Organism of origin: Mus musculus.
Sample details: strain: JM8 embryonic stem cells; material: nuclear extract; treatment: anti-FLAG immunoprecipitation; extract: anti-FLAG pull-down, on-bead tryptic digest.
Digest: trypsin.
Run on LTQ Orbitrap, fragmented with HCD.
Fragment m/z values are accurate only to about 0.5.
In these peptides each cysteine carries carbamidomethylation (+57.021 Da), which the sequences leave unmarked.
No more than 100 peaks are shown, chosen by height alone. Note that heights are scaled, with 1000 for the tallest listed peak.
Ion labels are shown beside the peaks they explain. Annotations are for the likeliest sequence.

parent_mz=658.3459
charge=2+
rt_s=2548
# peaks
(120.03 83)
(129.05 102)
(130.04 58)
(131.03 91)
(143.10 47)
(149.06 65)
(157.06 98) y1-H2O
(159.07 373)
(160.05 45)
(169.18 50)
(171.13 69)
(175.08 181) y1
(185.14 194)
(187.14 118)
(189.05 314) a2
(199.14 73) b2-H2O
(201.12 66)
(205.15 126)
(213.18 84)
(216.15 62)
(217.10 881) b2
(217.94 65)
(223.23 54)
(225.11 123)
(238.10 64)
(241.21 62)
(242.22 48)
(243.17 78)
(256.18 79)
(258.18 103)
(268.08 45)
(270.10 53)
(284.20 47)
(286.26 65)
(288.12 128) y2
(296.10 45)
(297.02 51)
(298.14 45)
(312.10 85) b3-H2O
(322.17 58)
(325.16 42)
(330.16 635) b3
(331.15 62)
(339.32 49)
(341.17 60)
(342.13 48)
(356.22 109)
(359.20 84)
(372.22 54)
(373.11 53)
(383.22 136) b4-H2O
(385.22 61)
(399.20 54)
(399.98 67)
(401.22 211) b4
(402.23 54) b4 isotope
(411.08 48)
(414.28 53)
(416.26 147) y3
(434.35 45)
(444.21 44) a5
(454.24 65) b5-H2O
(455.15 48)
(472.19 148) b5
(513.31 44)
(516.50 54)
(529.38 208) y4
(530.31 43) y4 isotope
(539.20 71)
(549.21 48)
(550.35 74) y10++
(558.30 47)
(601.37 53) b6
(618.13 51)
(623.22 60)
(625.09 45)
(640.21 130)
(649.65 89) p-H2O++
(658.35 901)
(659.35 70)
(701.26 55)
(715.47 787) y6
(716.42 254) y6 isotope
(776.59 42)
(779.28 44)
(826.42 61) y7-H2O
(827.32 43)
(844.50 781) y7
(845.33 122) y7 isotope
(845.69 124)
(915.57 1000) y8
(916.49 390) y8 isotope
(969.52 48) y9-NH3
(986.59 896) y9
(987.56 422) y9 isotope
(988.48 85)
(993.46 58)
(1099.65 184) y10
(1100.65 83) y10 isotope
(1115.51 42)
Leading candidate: SELAAEGELQLR
Confidence: near certain, 99%
Alternative assignments: none found
Mods: none; Elemental formula: C55H94N16O21; Theoretical neutral mass: 1314.6779 Da; Matched intensity: 61%; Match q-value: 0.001; Stretches of unproven order: S1-E2, G7-E8